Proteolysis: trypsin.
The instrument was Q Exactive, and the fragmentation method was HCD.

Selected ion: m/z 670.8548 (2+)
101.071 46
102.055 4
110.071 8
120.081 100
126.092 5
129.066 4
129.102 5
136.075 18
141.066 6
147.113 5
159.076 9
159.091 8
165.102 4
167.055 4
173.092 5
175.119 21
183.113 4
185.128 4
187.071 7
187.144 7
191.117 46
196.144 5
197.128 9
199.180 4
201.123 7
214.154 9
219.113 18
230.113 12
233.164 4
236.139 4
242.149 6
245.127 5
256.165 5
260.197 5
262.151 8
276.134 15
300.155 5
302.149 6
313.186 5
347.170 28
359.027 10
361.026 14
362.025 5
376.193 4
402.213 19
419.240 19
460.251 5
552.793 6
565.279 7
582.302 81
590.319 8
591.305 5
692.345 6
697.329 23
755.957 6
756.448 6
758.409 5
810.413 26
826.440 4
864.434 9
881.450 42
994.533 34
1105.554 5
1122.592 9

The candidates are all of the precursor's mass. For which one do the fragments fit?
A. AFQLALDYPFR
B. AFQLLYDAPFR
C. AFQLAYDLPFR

A fits best. Series b and y, matched ions: 11 for A, 8 for B and 9 for C.

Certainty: almost certain, 99%
Fragment assignments: 175.12 -> y1, 419.24 -> y3, 582.30 -> y4, 697.33 -> y5, 810.41 -> y6, 881.45 -> y7, 994.53 -> y8, 1122.59 -> y9, 219.11 -> b2, 347.17 -> b3, 460.25 -> b4, 402.21 -> y3-NH3, 565.28 -> y4-NH3, 552.79 -> y9-H2O++, 191.12 -> a2, 185.13 -> internal LA, 214.15 -> internal QL-CO, 242.15 -> internal QL, 245.13 -> internal PF, 276.13 -> internal FQ, 300.16 -> internal ALD, 313.19 -> internal QLA, 101.07 -> imm(Q), 120.08 -> imm(F), 136.08 -> imm(Y)